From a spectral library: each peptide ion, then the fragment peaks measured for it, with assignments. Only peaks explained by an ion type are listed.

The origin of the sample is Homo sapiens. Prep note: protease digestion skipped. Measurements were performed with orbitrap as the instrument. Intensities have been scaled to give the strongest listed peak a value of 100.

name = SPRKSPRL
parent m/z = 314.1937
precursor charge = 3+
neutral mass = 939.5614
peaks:
1) 70.066 = 20 <Imm-P>
2) 84.081 = 8 <Imm-K-17>
3) 86.097 = 15 <Imm-L/I>
4) 112.087 = 3 <Imm-R-17>
5) 132.101 = 3 <y1>
6) 157.096 = 2 <a2>
7) 193.131 = 4 <y3^2+>
8) 226.142 = 3 <b4-18^2+>
9) 227.641 = 2 <y4-18^2+>
10) 235.147 = 4 <b4^2+>
11) 278.664 = 6 <b5^2+>
12) 370.231 = 1 <y6-17^2+>
13) 378.746 = 4 <y6^2+>
14) 382.255 = 22 <PRK internal>
15) 385.254 = 29 <y3>
16) 454.275 = 1 <y4-18>
17) 469.286 = 7 <b4>
18) 472.286 = 6 <y4>
19) 600.381 = 3 <y5>
20) 809.472 = 12 <b7>
21) 836.508 = 12 <y7-17>
22) 853.535 = 100 <y7>
How sure: 0.99

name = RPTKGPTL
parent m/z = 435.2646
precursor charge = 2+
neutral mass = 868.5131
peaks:
1) 70.063 = 11 <Imm-P>
2) 84.081 = 7 <Imm-K-17>
3) 86.097 = 7 <Imm-L/I>
4) 112.087 = 2 <Imm-R-17>
5) 132.102 = 2 <y1>
6) 254.162 = 2 <b2>
7) 256.129 = 2 <GPT internal>
8) 261.659 = 3 <b5-18^2+>
9) 330.201 = 2 <y3>
10) 355.207 = 1 <b3>
11) 483.302 = 6 <b4>
12) 540.325 = 6 <b5>
13) 637.375 = 7 <b6>
14) 710.431 = 5 <a7>
15) 713.422 = 2 <y7>
16) 720.414 = 22 <b7-18>
17) 738.425 = 8 <b7>
18) 869.522 = 100 <parent>
How sure: 0.99

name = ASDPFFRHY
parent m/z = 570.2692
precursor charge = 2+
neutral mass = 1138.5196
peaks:
1) 88.040 = 1 <Imm-D>
2) 110.071 = 3 <Imm-H>
3) 120.081 = 2 <Imm-F>
4) 131.082 = 5 <a2>
5) 136.076 = 11 <Imm-Y>
6) 141.066 = 7 <b2-18>
7) 159.076 = 4 <b2>
8) 182.081 = 5 <y1>
9) 203.067 = 2 <SD internal>
10) 213.086 = 1 <DP internal>
11) 217.133 = 9 <PF-28 internal>
12) 245.128 = 3 <PF internal>
13) 256.092 = 7 <b3-18>
14) 274.103 = 1 <b3>
15) 319.141 = 4 <y2>
16) 385.190 = 2 <y5^2+>
17) 475.241 = 5 <y3>
18) 548.296 = 6 <PFFR internal>
19) 622.308 = 25 <y4>
20) 769.375 = 29 <y5>
21) 866.427 = 100 <y6>
22) 981.454 = 5 <y7>
How sure: 0.99

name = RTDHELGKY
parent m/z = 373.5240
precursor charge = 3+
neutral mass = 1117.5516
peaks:
1) 84.045 = 12 <Imm-E-18>
2) 84.081 = 40 <Imm-K-17>
3) 86.097 = 16 <Imm-L/I>
4) 88.040 = 4 <Imm-D>
5) 102.055 = 29 <Imm-E>
6) 110.072 = 56 <Imm-H>
7) 136.076 = 100 <Imm-Y>
8) 182.081 = 32 <y1>
9) 186.123 = 40 <GK internal>
10) 246.618 = 7 <b4-18^2+>
11) 258.156 = 2 <b2>
12) 293.148 = 2 <y2-17>
13) 310.175 = 9 <y2>
14) 356.155 = 4 <b3-17>
15) 367.198 = 13 <y3>
16) 367.523 = 2 <parent-18^3+>
17) 367.851 = 4 <parent-17^3+>
18) 376.686 = 6 <b6^2+>
19) 396.192 = 4 <b7-18^2+>
20) 480.279 = 10 <y4>
21) 482.245 = 54 <a4>
22) 492.230 = 7 <b4-18>
23) 510.241 = 84 <b4>
24) 609.327 = 3 <y5>
25) 611.291 = 6 <a5>
26) 621.270 = 6 <b5-18>
27) 639.283 = 77 <b5>
28) 724.369 = 3 <a6>
29) 752.370 = 7 <b6>
30) 781.393 = 3 <a7>
31) 791.370 = 2 <b7-18>
32) 809.389 = 32 <b7>
33) 937.479 = 11 <b8>
How sure: 0.99

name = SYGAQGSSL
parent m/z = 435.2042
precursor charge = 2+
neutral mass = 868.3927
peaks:
1) 84.045 = 9 <Imm-Q-17>
2) 86.097 = 100 <Imm-L/I>
3) 101.071 = 12 <Imm-Q>
4) 129.066 = 8 <GA internal>
5) 132.102 = 51 <y1>
6) 136.076 = 44 <Imm-Y>
7) 186.087 = 8 <QG internal>
8) 200.104 = 2 <AQ internal>
9) 201.123 = 13 <y2-18>
10) 219.133 = 30 <y2>
11) 221.094 = 2 <YG internal>
12) 223.108 = 79 <a2>
13) 251.102 = 13 <b2>
14) 257.124 = 6 <GAQ internal>
15) 308.124 = 18 <b3>
16) 314.145 = 6 <GAQG internal>
17) 473.235 = 2 <y5-18>
18) 489.213 = 3 <b5-18>
19) 507.215 = 4 <b5>
How sure: 0.95